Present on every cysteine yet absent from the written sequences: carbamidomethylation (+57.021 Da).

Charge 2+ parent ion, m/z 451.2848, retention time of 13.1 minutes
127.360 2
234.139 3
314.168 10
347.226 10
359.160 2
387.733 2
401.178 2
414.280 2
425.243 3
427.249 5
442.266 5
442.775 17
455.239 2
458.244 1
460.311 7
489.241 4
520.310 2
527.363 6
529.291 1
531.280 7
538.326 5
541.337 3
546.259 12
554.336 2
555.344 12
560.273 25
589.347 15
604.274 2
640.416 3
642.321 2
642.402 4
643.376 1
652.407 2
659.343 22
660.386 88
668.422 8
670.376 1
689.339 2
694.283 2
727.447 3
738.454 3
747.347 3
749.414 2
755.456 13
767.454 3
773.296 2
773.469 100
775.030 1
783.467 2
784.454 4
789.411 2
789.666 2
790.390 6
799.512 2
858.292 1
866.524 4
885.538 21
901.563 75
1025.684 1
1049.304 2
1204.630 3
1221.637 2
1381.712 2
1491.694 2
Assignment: KLAEILSK (confidence 0.99)
Mass error: -10.4 ppm
Share of listed intensity explained: 66%
Bonds covered: 7 of 7
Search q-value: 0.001
From protein: V-type proton ATPase subunit H (PDIGIT_LOCUS836, A0A9W4U521)
Protein's organism: Periconia digitata
Order not fixed by the main ion series: none
Assigned peaks: 234.14 = y2, 314.17 = int. LAE, 347.23 = y3, 425.24 = b4-NH3, 427.25 = int. LAEI, 442.27 = b4, 442.78 = precursor-NH3^2, 460.31 = y4, 538.33 = b5-NH3, 555.34 = b5, 589.35 = y5, 660.39 = y6, 668.42 = b6, 755.46 = b7, 773.47 = y7, 901.56 = precursor

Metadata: The sample was obtained from Periconia digitata. Proteomic data were generated to support genome annotation of the fungus Periconia digitata, grown in several liquid media. Mycelium proteins were extracted sequentially with different buffers and analysed by LC-MS/MS. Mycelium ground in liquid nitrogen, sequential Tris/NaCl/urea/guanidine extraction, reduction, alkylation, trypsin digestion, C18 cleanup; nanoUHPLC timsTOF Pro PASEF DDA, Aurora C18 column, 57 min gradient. The digestion used trypsin. Note that the instrument was timsTOF Pro.